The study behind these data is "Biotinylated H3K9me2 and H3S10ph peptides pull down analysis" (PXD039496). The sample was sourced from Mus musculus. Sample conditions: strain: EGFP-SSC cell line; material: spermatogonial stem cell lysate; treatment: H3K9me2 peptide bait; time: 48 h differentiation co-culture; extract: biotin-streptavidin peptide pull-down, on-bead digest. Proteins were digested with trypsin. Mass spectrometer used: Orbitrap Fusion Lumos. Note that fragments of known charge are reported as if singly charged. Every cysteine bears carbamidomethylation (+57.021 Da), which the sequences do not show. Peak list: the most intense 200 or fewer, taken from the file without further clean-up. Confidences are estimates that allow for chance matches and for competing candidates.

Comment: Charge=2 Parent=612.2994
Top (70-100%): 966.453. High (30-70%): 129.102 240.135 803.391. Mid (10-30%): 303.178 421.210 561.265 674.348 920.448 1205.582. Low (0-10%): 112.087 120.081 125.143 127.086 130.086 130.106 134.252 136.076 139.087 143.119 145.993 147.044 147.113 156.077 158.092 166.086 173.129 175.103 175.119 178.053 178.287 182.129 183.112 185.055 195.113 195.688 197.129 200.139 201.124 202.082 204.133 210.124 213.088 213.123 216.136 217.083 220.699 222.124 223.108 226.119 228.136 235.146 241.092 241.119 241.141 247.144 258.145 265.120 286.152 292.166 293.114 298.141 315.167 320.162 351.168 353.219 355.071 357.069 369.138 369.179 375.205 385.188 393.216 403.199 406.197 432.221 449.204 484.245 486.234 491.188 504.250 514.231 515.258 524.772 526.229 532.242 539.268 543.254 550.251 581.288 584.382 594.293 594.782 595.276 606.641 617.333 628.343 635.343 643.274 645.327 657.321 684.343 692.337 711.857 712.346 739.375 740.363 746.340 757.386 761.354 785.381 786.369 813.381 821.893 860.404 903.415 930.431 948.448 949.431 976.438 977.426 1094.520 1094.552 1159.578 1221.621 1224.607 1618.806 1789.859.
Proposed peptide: EKYEIT(+27.99)EQR (90%)
PTMs: formylation on T6
Calculated monoisotopic mass: 1222.5830 Da
Matched intensity: 62%
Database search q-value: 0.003
Measured neutral mass: 1222.584 Da
Order not fixed by the main ion series: none
Interpreted peaks: 966.453 [y_7] | 803.391 [y_6] | 240.135 [b_2-H2O] | 674.348 [y_5] | 561.265 [y_4] | 303.178 [y_2] | 421.210 [b_3] | 543.254 [y_4-H2O] | 1094.552 [y_8] | 403.199 [b_3-H2O] | 175.119 [y_1] | 136.076 [imm(Y)] | 785.381 [y_6-H2O] | 293.114 [YE internal] | 532.242 [b_4-H2O] | 258.145 [b_2] | 432.221 [y_3] | 265.120 [YE-CO internal] | 286.152 [y_2-NH3] | 949.431 [y_7-NH3] | 645.327 [b_5-H2O] | 550.251 [b_4] | 786.369 [y_6-NH3] | 241.119 [b_2-NH3] | 406.197 [YEI internal] | 393.216 [a_3] | 158.092 [y_1-NH3] | 948.448 [y_7-H2O] | 903.415 [b_7-H2O] | 292.166 [KY internal] | 539.268 [y_8-NH3^2] | 657.321 [y_5-NH3] | 112.087 [imm(R-NH3)]